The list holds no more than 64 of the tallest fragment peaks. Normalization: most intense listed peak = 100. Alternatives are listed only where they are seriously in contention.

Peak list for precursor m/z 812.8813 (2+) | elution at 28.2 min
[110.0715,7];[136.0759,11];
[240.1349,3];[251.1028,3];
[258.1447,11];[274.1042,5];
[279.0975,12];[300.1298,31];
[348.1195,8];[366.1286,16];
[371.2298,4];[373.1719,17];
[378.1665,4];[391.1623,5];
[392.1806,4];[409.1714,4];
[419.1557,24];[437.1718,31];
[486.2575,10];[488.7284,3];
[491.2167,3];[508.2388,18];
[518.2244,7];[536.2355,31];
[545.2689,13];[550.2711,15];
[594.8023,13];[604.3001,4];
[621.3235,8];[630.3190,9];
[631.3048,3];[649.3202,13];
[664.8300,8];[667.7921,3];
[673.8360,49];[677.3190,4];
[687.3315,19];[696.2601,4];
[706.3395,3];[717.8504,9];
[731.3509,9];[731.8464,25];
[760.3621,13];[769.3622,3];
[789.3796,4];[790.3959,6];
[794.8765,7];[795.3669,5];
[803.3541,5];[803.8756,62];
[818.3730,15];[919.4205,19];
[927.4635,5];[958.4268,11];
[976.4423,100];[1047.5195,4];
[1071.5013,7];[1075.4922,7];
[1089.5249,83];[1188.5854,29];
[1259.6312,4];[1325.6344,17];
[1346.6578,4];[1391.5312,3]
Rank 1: YDSAVLGTMHLHHGS (confidence 99%)
Modifications: none
Chemical formula: C70H105N21O22S
Theoretical neutral mass: 1623.7464 Da
Precursor error: +1.0 ppm
Matched intensity: 90%
Cleavages seen: 14 of 14
Order not shown by the fragments: none
Peak labels:
ion	m/z
y3 +HGS	300.1298
y5 +LH	550.2711
y6 +H	687.3315
y7 +M	818.3730
y8 +T	919.4205
y9 +G	976.4423
y9 2+	488.7284
y10 +L	1089.5249
y10 2+	545.2689
y11 2+ +V	594.8023
y12 +A	1259.6312
y12 2+	630.3190
y13 +S	1346.6578
y13 2+	673.8360
y14 2+ +D	731.3509
b2 +YD	279.0975
b3 +S	366.1286
b4 +A	437.1718
b5 +V	536.2355
b6 +L	649.3202
b7 +G	706.3395
b10 +TMH	1075.4922
b11 +L	1188.5854
b12 +H	1325.6344
b13 2+ +H	731.8464
b14 2+ +G	760.3621
y9-H2O	958.4268
y10-H2O	1071.5013
y12-H2O 2+	621.3235
y13-H2O 2+	664.8300
b3-H2O	348.1195
b4-H2O	419.1557
b5-H2O	518.2244
b6-H2O	631.3048
b8-H2O	789.3796
a2	251.1028
a4	409.1714
a5	508.2388
parent-H2O 2+	803.8756
internal SAV-H2O	240.1349
internal SAV	258.1447
internal DSA	274.1042
internal SAVL	371.2298
internal DSAV	373.1719
imm(H)	110.0715
imm(Y)	136.0759

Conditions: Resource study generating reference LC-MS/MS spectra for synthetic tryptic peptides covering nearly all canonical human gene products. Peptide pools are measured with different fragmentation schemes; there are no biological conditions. Sample conditions: run type: standard. MS2 fragmentation method: HCD. Origin: chemical peptide synthesis.